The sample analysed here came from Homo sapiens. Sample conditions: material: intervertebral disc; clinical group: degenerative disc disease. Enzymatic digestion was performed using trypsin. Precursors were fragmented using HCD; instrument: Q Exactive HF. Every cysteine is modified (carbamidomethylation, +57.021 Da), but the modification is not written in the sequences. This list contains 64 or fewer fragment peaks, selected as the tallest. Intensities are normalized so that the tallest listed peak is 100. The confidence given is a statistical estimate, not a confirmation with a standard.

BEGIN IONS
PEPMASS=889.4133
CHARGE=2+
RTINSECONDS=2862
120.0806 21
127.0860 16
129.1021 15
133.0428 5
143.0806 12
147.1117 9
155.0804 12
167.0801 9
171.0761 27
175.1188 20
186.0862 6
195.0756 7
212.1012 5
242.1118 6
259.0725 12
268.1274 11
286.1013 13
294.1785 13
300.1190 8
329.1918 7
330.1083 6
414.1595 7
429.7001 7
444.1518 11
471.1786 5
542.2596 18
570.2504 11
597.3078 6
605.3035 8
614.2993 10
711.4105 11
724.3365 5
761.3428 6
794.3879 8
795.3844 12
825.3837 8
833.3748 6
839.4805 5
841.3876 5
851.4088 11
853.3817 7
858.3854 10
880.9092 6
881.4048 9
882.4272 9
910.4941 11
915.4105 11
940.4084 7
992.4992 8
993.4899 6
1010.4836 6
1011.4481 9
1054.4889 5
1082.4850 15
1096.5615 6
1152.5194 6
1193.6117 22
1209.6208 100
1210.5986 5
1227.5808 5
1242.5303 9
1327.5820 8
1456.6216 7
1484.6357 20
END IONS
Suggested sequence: DRDQPNVS[+27.9949]AACLEFK
Est. probability: 15%
Alternatives: [+27.9949]-DRDQPNVSAACLEFK (10%)
The doubt is over which residue is modified.
Observed mass: 1776.812 Da
Explained peaks for the first candidate: 120.0806 = imm F, 129.1021 = y1-H2O+, 133.0428 = imm C(cam), 147.1117 = y1+, 294.1785 = y2+, 825.3837 = b7+, 880.9092 = prec-NH3++, 881.4048 = prec-NH3++ isotope, 940.4084 = b8+, 1011.4481 = b9+, 1054.4889 = a10+, 1082.4850 = b10+, 1242.5303 = b11+, 1484.6357 = b13+